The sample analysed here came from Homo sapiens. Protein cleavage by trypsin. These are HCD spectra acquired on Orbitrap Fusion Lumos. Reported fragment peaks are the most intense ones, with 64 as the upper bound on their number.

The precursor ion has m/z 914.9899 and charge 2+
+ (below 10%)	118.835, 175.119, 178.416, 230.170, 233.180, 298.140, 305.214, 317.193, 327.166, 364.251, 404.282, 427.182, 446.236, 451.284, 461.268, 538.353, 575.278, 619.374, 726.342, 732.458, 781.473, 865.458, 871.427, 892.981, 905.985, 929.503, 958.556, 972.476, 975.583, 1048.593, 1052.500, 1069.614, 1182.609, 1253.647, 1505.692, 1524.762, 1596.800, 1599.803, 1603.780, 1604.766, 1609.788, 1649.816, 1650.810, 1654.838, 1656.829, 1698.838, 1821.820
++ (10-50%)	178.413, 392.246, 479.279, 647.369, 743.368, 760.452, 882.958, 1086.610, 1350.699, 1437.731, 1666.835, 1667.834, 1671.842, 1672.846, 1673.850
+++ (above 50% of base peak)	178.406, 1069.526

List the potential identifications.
{"(tmtpro)-SSPALPTQPAEEAAR": "almost certain, 99%"}

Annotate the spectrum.
175.119: y1, 298.140: PAE internal, 305.214: whole tag, 317.193: y3, 327.166: PTQ internal, 364.251: a1, 392.246: b1, 427.182: PAEE internal, 446.236: y4, 451.284: a2, 461.268: b2-H2O, 479.279: b2, 575.278: y5, 619.374: a4, 647.369: b4, 726.342: y7-NH3, 732.458: a5, 743.368: y7, 760.452: b5, 871.427: y8, 905.985: precursor-H2O 2+, 958.556: b7, 972.476: y9, 1052.500: y10-NH3, 1069.526: y10, 1086.610: b8, 1182.609: y11, 1253.647: y12, 1350.699: y13, 1437.731: y14

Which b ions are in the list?
b1, b2, b4, b5, b7 and b8.

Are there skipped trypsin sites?
Missed cleavages: none.

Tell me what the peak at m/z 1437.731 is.
The peak at m/z 1437.731 is y14: the last 14 residues (SPALPTQPAEEAAR), charge 1+.